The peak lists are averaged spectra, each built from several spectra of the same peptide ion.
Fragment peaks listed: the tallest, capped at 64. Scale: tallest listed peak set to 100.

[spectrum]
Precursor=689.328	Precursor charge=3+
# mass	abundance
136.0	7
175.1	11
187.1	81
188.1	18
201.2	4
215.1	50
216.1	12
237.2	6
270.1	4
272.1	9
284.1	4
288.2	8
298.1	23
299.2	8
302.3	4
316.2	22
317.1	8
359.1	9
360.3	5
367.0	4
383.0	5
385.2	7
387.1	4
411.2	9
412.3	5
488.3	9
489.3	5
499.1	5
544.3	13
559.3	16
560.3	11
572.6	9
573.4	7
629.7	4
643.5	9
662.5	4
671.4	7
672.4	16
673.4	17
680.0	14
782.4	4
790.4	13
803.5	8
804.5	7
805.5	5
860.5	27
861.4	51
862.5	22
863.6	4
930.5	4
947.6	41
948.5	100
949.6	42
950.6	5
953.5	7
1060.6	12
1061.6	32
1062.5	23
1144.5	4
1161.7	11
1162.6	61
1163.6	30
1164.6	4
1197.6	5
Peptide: TYMDTAVSPFYFVSNAPR (good, 90%)
Mods: none; Calculated monoisotopic mass: 2064.9615 Da; Matched intensity: 22%; Cleavages seen: 7 of 17; Protein: Cell shape-determining protein MreC (mreC, P16926); Position in protein: 40-57; Organism: Escherichia coli; Stretches of unproven order: T1-V7, P9-F10, F12-V13, S14-A16
Peak labels: imm(Y) = 136.0, y(1) = 175.1, a(2) = 237.2, y(2) = 272.1, y(5) = 544.3, b(7) = 782.4, y(7) = 790.4, b(9)-H2O = 948.5, b(9)-H2O iso1 = 949.6, y(8) = 953.5, y(10) = 1197.6

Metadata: Organism of origin: Escherichia coli. Method used for fragmentation: HCD. Low-resolution MS/MS; allow 0.5 m/z on fragment masses.